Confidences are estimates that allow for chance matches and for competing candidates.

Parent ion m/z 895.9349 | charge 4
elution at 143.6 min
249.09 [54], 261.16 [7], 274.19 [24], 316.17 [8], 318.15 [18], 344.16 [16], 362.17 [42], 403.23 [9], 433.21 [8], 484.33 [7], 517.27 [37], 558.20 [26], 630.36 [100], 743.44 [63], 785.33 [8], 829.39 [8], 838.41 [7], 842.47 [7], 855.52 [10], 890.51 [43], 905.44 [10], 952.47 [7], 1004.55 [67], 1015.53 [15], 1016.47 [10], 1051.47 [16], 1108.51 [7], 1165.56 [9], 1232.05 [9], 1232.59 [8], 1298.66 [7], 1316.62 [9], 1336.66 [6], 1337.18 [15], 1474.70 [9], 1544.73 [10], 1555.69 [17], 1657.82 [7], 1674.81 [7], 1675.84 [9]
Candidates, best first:
* M[Oxidation]TIAGTTDTPTDVTHHPIPSEEDINFILNEVR selected as M+1 - 0.50
Peak annotations: 274.19 -> y2 | 403.23 -> y3 | 517.27 -> y4 | 630.36 -> y5 | 743.44 -> y6 | 890.51 -> y7 | 1004.55 -> y8 | 1674.81 -> y14 | 1336.66 -> y23²⁺ | 249.09 -> b2 | 362.17 -> b3 | 433.21 -> b4 | 1232.05 -> b23²⁺ | 1657.82 -> y14-NH3 | 344.16 -> b3-H2O | 261.16 -> FI internal | 558.20 -> PSEED internal

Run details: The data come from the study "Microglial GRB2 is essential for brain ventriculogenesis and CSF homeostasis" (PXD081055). The sample comes from Mus musculus. Whole brain lysed in RIPA, reduced, alkylated, chloroform/methanol precipitated, LysC/trypsin digested, C18 desalted; nanoLC (nanoACQUITY C18, 180 min gradient) on Q Exactive Plus, data-dependent top-20 HCD, label-free quantification. The sample: material: whole brain; genotype: wild type (Grb2 fl/fl control). Cleavage enzyme: trypsin. Run on Q Exactive Plus, fragmented with HCD.